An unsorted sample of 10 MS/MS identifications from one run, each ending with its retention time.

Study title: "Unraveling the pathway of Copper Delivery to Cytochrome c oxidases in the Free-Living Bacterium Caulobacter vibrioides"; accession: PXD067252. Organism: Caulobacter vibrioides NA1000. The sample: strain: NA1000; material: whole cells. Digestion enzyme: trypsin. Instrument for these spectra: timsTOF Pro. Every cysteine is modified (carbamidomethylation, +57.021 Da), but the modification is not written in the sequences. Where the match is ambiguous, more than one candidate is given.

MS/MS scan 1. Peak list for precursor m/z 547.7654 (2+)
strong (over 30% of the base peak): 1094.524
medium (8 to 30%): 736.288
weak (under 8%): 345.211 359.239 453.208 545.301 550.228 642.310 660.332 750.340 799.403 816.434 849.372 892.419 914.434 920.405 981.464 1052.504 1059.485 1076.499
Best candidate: YDRDADLAR (0.99)
Annotated peaks: 359.239 is y3 | 545.301 is y5 | 660.332 is y6 | 816.434 is y7 | 550.228 is b4 | 736.288 is b6 | 849.372 is b7 | 920.405 is b8 | 642.310 is y6-18 | 799.403 is y7-17 | 914.434 is y8-17 | 892.419 is a8 | 1094.524 is prec
Eluted at 15.3 min

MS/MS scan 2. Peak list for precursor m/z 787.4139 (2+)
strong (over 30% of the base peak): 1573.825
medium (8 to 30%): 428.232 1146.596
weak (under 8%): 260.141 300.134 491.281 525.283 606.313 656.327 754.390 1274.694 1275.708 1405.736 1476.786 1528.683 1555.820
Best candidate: PAMKPGATLTDVGSTK (0.99)
Annotated peaks: 491.281 is y5 | 606.313 is y6 | 1146.596 is y12 | 1274.694 is y13 | 1405.736 is y14 | 1476.786 is y15 | 300.134 is b3 | 428.232 is b4 | 525.283 is b5 | 754.390 is b8 | 1573.825 is prec | 1275.708 is y13 iso1
Eluted at 35.6 min

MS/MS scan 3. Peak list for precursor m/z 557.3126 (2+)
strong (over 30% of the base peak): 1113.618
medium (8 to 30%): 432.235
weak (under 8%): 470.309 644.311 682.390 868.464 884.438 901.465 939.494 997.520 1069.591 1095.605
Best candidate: VITRPDWAR (0.99)
Annotated peaks: 432.235 is y3 | 644.311 is y5 | 901.465 is y7 | 470.309 is b4 | 682.390 is b6 | 868.464 is b7 | 939.494 is b8 | 884.438 is y7-17 | 997.520 is y8-17 | 1113.618 is prec
Eluted at 27.7 min

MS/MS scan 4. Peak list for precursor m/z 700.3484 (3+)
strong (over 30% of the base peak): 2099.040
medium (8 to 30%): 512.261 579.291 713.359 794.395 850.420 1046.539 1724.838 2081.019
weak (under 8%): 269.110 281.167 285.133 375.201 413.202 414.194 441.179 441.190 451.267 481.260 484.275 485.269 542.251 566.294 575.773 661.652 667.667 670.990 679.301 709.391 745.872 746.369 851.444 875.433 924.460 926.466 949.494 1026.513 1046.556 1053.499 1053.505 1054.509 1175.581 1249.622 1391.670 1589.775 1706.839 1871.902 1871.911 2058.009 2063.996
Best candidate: VQFHPVTDEPVHFDLYR (0.99)
Annotated peaks: 451.267 is y3 | 566.294 is y4 | 713.359 is y5 | 850.420 is y6 | 949.494 is y7 | 1046.539 is y8 | 1175.581 is y9 | 1391.670 is y11 | 745.872 is y12(2+) | 794.395 is y13(2+) | 1724.838 is y14 | 1871.911 is y15 | 375.201 is b3 | 512.261 is b4 | 924.460 is b8 | 1053.499 is b9 | 575.773 is b10(2+) | 1249.622 is b11 | 579.291 is y9-18(2+) | 1706.839 is y14-18 | 2099.040 is prec | 285.133 is int FH | 413.202 is int PVTD | 746.369 is y12(2+) iso1 | 1054.509 is b9 iso1
Eluted at 37.3 min

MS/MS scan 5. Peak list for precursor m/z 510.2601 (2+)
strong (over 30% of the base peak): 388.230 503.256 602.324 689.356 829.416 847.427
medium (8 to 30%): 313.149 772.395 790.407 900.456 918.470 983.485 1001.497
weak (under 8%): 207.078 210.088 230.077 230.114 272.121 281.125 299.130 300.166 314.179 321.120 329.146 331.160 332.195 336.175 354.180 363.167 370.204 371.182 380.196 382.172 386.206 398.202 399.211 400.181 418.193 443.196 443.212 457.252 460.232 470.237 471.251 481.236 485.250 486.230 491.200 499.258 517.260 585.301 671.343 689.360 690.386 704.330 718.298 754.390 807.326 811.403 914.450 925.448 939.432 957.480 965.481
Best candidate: TAGTSVN[Deamidated]GGVR (0.99)
Annotated peaks: 388.230 is y4 | 503.256 is y5 | 602.324 is y6 | 689.356 is y7 | 790.407 is y8 | 847.427 is y9 | 918.470 is y10 | 230.114 is b3 | 331.160 is b4 | 418.193 is b5 | 517.260 is b6 | 314.179 is y3-17 | 486.230 is y5-17 | 585.301 is y6-17 | 671.343 is y7-18 | 336.175 is y7-18(2+) | 772.395 is y8-18 | 829.416 is y9-18 | 900.456 is y10-18 | 313.149 is b4-18 | 400.181 is b5-18 | 230.077 is int N[Deamidated]GG | 272.121 is int VN[Deamidated]G | 329.146 is int VN[Deamidated]GG
Eluted at 14.8 min

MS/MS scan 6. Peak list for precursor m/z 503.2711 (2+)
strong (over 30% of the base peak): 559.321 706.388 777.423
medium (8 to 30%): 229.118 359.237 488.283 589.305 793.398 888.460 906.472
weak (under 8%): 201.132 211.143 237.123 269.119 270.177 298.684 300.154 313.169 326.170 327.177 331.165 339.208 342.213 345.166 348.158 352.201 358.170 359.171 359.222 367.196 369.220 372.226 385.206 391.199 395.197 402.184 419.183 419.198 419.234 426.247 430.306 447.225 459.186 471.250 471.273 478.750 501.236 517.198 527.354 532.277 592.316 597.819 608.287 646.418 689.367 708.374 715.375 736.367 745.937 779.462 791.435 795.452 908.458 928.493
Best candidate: VEAFAELAR (0.99)
Annotated peaks: 359.237 is y3 | 488.283 is y4 | 559.321 is y5 | 706.388 is y6 | 777.423 is y7 | 906.472 is y8 | 229.118 is b2 | 300.154 is b3 | 447.225 is b4 | 342.213 is y3-17 | 471.250 is y4-17 | 689.367 is y6-17 | 888.460 is y8-18 | 348.158 is int EAF | 385.206 is int AELA
Eluted at 32.9 min

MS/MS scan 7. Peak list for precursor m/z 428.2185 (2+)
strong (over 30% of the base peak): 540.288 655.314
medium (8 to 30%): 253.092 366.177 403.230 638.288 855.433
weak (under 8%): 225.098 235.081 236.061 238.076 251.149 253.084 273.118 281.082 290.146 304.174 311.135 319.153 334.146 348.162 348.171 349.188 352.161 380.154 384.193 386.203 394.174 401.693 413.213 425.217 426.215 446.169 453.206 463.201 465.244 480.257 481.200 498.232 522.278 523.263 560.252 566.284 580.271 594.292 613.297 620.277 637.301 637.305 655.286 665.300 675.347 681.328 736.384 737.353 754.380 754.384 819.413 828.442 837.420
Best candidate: TVDHLDR (0.99)
Annotated peaks: 290.146 is y2 | 403.230 is y3 | 540.288 is y4 | 655.314 is y5 | 754.384 is y6 | 453.206 is b4 | 566.284 is b5 | 681.328 is b6 | 273.118 is y2-17 | 386.203 is y3-17 | 522.278 is y4-18 | 523.263 is y4-17 | 637.305 is y5-18 | 638.288 is y5-17 | 319.153 is y5-18(2+) | 736.384 is y6-18 | 737.353 is y6-17 | 425.217 is a4 | 855.433 is prec | 225.098 is int DH-28 | 251.149 is int HL | 253.092 is int DH | 352.161 is int VDH | 366.177 is int DHL | 465.244 is int VDHL
Eluted at 20.8 min

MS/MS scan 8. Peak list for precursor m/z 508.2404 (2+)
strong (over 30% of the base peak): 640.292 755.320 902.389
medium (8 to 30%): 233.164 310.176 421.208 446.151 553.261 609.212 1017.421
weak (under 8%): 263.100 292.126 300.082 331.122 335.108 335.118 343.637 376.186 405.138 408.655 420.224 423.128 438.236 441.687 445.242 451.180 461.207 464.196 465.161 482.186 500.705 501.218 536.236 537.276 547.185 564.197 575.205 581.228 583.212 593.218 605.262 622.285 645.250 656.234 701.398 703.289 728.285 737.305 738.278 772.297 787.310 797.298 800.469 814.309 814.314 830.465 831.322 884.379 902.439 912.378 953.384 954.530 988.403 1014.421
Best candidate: LFDSDQYK (0.99)
Annotated peaks: 310.176 is y2 | 438.236 is y3 | 553.261 is y4 | 640.292 is y5 | 755.320 is y6 | 902.389 is y7 | 376.186 is b3 | 420.224 is y3-18 | 421.208 is y3-17 | 536.236 is y4-17 | 622.285 is y5-18 | 737.305 is y6-18 | 884.379 is y7-18 | 233.164 is a2 | 263.100 is int FD | 292.126 is int QY | 331.122 is int SDQ | 446.151 is int DSDQ | 465.161 is int FDSD
Eluted at 24.7 min

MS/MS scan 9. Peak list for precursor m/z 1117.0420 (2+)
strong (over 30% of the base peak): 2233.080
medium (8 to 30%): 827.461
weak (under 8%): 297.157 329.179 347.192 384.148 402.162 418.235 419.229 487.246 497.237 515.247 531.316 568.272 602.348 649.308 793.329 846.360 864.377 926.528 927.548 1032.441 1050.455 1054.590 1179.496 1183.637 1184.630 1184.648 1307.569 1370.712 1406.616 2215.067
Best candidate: GDAGTIYDAWEQVPGAALAEAK (0.99)
Annotated peaks: 347.192 is y3 | 418.235 is y4 | 531.316 is y5 | 602.348 is y6 | 827.461 is y9 | 926.528 is y10 | 1054.590 is y11 | 1183.637 is y12 | 402.162 is b5 | 515.247 is b6 | 793.329 is b8 | 864.377 is b9 | 1050.455 is b10 | 1179.496 is b11 | 1307.569 is b12 | 1406.616 is b13 | 329.179 is y3-18 | 384.148 is b5-18 | 497.237 is b6-18 | 846.360 is b9-18 | 1032.441 is b10-18 | 2233.080 is prec | 297.157 is int PGAA | 1184.648 is y12 iso1
Eluted at 43.6 min

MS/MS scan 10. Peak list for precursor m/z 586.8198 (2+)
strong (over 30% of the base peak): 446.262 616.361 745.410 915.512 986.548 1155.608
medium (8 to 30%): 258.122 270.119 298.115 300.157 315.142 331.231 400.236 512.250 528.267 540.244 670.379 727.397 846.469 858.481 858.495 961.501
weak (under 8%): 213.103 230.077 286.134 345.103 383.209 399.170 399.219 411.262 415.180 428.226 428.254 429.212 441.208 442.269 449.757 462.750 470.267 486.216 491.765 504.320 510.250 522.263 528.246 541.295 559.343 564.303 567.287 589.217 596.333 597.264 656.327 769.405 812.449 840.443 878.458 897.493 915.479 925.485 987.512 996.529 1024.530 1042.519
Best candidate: WAGLEGLDLAK (0.99)
Annotated peaks: 331.231 is y3 | 446.262 is y4 | 559.343 is y5 | 616.361 is y6 | 745.410 is y7 | 858.495 is y8 | 915.512 is y9 | 986.548 is y10 | 258.122 is b2 | 315.142 is b3 | 428.226 is b4 | 428.254 is y4-18 | 727.397 is y7-18 | 897.493 is y9-18 | 415.180 is int EGLD
Eluted at 40.1 min